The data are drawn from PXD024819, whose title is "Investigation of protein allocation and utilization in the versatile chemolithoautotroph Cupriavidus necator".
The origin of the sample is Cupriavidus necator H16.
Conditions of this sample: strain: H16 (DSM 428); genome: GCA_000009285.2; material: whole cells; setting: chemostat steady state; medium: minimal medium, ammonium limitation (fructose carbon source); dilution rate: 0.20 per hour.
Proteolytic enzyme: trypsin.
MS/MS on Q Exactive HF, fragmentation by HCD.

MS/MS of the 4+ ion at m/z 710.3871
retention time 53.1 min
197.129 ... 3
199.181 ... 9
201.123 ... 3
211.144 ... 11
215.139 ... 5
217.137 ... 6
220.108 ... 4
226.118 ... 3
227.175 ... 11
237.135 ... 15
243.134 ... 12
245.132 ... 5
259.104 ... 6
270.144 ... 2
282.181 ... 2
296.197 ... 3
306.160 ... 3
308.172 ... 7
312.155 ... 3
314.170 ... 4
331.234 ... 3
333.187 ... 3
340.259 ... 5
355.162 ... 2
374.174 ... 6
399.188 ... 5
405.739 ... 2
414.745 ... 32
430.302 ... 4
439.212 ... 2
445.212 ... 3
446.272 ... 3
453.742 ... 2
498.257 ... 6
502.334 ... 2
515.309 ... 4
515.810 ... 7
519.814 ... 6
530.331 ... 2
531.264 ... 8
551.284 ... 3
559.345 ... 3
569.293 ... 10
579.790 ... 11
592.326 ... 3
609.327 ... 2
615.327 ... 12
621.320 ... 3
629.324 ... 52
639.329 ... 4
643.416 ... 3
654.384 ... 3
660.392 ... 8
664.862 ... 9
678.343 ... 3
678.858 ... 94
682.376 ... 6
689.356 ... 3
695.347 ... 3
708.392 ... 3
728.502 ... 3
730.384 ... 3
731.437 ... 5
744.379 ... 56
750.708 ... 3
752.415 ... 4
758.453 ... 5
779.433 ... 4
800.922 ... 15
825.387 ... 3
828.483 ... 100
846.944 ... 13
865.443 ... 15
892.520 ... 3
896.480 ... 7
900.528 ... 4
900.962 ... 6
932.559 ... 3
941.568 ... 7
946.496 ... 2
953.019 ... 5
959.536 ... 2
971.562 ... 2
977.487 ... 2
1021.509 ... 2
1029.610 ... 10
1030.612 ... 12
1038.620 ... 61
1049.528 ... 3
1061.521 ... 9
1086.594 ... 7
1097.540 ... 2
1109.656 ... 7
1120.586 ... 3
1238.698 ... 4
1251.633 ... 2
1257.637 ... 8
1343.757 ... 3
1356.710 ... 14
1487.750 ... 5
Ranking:
#1 VHAMTVIGHDPVVMLEAPLPATEVALK (confidence 0.99)
Chemical formula: C128H212N32O36S2 | Error: +0.3 ppm | Explained intensity: 75% | Bonds covered: 21 of 26 | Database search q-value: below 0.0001 | Protein match: Acetyl-CoA C-acyltransferase (H16_B0759, Q0K368) | Stretches of unproven order: V1-H2, T5-V6, G8-H9, A25-K27
Assignments: 197.129 internal PV | 201.123 internal TV | 211.144 internal PL | 215.139 internal LE-CO | 217.137 internal ML-CO | 220.108 b4^2+ | 237.135 b2 | 243.134 internal LE | 245.132 internal ML | 270.144 internal PAT | 282.181 internal APL | 296.197 internal PVV | 308.172 b3 | 312.155 internal DPV | 314.170 internal LEA | 331.234 y3 | 374.174 internal MLE | 399.188 internal PATE | 405.739 y8-H2O^2+ | 414.745 y8^2+ | 430.302 y4 | 439.212 b4 | 445.212 internal MLEA | 498.257 internal PATEV | 519.814 y10^2+ | 531.264 b10^2+ | 559.345 y5 | 569.293 internal PATEVA | 579.790 b11^2+ | 609.327 internal PLPATE | 621.320 b6-H2O | 629.324 b12^2+ | 639.329 b6 | 660.392 y6 | 678.858 b13^2+ | 731.437 y7 | 744.379 b14^2+ | 752.415 b7 | 800.922 b15^2+ | 828.483 y8 | 865.443 b16^2+ | 900.962 b17^2+ | 941.568 y9 | 946.496 b9 | 1038.620 y10 | 1061.521 b10 | 1109.656 y11 | 1238.698 y12 | 1257.637 b12 | 1356.710 b13 | 1487.750 b14